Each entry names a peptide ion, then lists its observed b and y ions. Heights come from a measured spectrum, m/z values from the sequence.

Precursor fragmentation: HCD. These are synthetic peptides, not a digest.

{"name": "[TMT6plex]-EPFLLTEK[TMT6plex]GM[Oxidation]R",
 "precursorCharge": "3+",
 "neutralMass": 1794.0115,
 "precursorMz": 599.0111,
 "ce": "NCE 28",
 "mzs": [175.119,359.213,368.720,379.176,456.266,483.766,540.308,596.850,603.334,708.929,716.418,718.910,737.440,810.957,829.502,1059.592],
 "intensities": [35,100,55,6,3,10,10,5,17,21,26,68,13,28,10,9],
 "label": ["y1","b1","y4 2+","y3","b2","y6 2+","y7 2+","y8 2+","b3","b8 2+","b4","y10 2+","b9 2+","b10 2+","b5","b7"]}

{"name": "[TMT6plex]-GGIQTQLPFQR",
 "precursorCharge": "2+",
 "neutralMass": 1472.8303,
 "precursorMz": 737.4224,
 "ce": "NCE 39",
 "mzs": [175.119,287.192,303.178,344.213,450.246,457.297,547.299,585.356,660.383,686.403,788.441,814.462,889.489,927.546,1017.548,1130.632,1171.667,1187.653,1299.726],
 "intensities": [63,18,11,38,6,48,59,55,24,38,17,100,21,72,21,5,5,11,19],
 "label": ["y1","b1","y2","b2","y3","b3","y4","b4","y5","b5","y6","b6","y7","b7","y8","y9","b9","y10","b10"]}

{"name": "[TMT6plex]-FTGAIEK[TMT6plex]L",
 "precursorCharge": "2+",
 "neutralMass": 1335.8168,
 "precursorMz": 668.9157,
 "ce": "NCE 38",
 "mzs": [377.239,478.286,489.360,535.308,603.368,606.345,618.402,719.429,731.486,802.524,848.472,859.545,960.593],
 "intensities": [100,41,69,30,43,76,60,49,27,13,44,41,59],
 "label": ["b1","b2","y2","b3","b7 2+","b4","y3","b5","y4","y5","b6","y6","y7"]}

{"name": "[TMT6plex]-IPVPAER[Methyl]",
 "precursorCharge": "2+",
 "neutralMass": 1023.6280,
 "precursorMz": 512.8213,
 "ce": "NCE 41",
 "mzs": [189.135,243.637,318.177,343.254,389.214,440.307,486.267,539.375,585.336,682.388,707.465,836.508],
 "intensities": [71,2,2,65,1,9,26,35,3,100,5,2],
 "label": ["y1","y4 2+","y2","b1","y3","b2","y4","b3","y5","y6","b5","b6"]}